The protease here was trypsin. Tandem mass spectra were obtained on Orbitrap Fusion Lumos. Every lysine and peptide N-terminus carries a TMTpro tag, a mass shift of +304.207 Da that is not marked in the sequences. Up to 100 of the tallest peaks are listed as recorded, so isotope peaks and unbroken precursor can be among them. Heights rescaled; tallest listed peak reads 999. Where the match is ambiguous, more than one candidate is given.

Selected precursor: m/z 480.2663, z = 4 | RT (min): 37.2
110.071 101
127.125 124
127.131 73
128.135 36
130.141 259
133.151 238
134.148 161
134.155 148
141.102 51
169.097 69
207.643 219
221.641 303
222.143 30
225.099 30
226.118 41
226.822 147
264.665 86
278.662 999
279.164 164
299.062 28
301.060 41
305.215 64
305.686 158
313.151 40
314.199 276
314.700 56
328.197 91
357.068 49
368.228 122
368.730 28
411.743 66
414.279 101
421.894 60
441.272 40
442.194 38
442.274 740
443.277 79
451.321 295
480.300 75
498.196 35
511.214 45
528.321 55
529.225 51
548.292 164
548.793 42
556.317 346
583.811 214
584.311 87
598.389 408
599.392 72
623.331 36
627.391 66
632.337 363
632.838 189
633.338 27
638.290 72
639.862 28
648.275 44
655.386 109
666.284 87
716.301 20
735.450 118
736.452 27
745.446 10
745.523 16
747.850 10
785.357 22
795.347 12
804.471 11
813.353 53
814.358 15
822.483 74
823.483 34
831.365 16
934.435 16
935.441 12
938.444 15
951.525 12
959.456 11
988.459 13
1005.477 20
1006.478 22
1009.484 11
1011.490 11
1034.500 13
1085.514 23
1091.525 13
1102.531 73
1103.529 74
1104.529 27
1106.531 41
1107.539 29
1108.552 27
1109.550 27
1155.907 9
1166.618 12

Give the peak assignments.
m/z 451.321: y1
m/z 598.389: y2
m/z 735.450: y3
m/z 368.228: y3++
m/z 822.483: y4
m/z 411.743: y4++
m/z 951.525: y5
m/z 548.292: y7++
m/z 1166.618: y8
m/z 583.811: y8++
m/z 632.337: y9++
m/z 421.894: y9+++
m/z 442.274: b1
m/z 221.641: b1++
m/z 556.317: b2
m/z 278.662: b2++
m/z 655.386: b3
m/z 328.197: b3++
m/z 804.471: y4-H2O
m/z 623.331: y9-H2O++
m/z 414.279: a1
m/z 528.321: a2
m/z 627.391: a3
m/z 141.102: int(PA-CO)
m/z 169.097: int(PA)
m/z 225.099: int(SH)
m/z 226.118: int(PAG)
m/z 313.151: int(PAGS)
m/z 442.194: int(PAGSE)
m/z 529.225: int(PAGSES)
m/z 110.071: Imm-H
m/z 305.215: whole tag
m/z 127.125: tag reporter
m/z 127.131: tag reporter
m/z 128.135: tag reporter
m/z 130.141: tag reporter
m/z 133.151: tag reporter
m/z 134.148: tag reporter
m/z 134.155: tag reporter
m/z 222.143: b1++ isotope
m/z 279.164: b2++ isotope
m/z 368.730: y3++ isotope
m/z 443.277: b1 isotope
m/z 548.793: y7++ isotope
m/z 584.311: y8++ isotope
m/z 599.392: y2 isotope
m/z 632.838: y9++ isotope
m/z 633.338: y9++ 2nd isotope
m/z 736.452: y3 isotope
m/z 823.483: y4 isotope

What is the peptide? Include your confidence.
* HNVPAGSESHFK (99%)

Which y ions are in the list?
y1, y2, y3, y4, y5, y7, y8 and y9.

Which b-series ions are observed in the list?
b1, b2 and b3.

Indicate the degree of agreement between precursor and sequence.
Taking 480.2661 as the calculated m/z, the error equals +0.4 ppm.

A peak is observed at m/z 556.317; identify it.
The identity of the m/z 556.317 peak is b2: the first 2 residues (HN), charge 1+.